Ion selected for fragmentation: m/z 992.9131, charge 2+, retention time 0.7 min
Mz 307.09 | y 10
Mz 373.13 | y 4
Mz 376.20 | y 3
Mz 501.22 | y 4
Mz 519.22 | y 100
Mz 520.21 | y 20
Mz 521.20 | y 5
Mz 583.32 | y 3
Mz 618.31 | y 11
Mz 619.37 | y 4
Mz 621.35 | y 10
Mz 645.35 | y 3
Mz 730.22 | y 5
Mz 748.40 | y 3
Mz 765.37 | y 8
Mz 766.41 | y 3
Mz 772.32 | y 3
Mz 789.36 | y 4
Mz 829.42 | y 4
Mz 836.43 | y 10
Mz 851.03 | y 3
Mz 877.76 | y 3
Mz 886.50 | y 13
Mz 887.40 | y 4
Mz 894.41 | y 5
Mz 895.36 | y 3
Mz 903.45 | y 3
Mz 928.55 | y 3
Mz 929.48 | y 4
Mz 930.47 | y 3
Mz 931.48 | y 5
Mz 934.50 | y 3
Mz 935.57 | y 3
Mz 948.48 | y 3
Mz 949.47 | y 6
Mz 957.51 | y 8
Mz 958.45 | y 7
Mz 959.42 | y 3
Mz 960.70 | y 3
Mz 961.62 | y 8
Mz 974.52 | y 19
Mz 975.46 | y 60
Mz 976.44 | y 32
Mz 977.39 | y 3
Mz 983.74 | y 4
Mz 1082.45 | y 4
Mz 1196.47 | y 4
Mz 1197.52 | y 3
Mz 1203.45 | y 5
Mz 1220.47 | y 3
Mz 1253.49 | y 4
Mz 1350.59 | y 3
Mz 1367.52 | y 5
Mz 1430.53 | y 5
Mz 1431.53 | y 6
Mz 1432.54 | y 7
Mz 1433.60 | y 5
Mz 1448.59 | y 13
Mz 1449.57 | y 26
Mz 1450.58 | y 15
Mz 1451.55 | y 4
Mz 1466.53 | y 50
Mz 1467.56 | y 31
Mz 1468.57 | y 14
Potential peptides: {"NVAGM(ox)DNANSTEFVPDC(cam)K": "99%"}
Elemental formula: C80H125N23O32S2 | Calculated monoisotopic mass: 1983.8302 Da | Backbone bonds with an ion: 8 of 17 | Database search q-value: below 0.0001 | Neutral mass: 1983.812 Da | Stretches of unproven order: N1-V2, A3-A8, S10-T11, P15-D16, C17-K18
What each peak is:
- 307.09: y2
- 519.22: y4
- 618.31: y5
- 765.37: y6
- 894.41: y7
- 1082.45: y9
- 1196.47: y10
- 886.50: y16++
- 789.36: b8
- 903.45: b9
- 1220.47: b12
- 1367.52: b13
- 1466.53: b14
- 501.22: y4-H2O
- 748.40: y6-NH3
- 772.32: b8-NH3
- 1203.45: b12-NH3
- 1350.59: b13-NH3
- 1448.59: b14-H2O
- 1449.57: b14-NH3
- 520.21: y4 13C
- 619.37: y5 13C
- 766.41: y6 13C
- 895.36: y7 13C
- 1197.52: y10 13C
- 1450.58: b14-NH3 13C
- 1467.56: b14 13C

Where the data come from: Digestion of the proteins employed trypsin. The instrument in this experiment was LTQ Orbitrap Velos. Expect fragment mass errors of up to 0.5 m/z.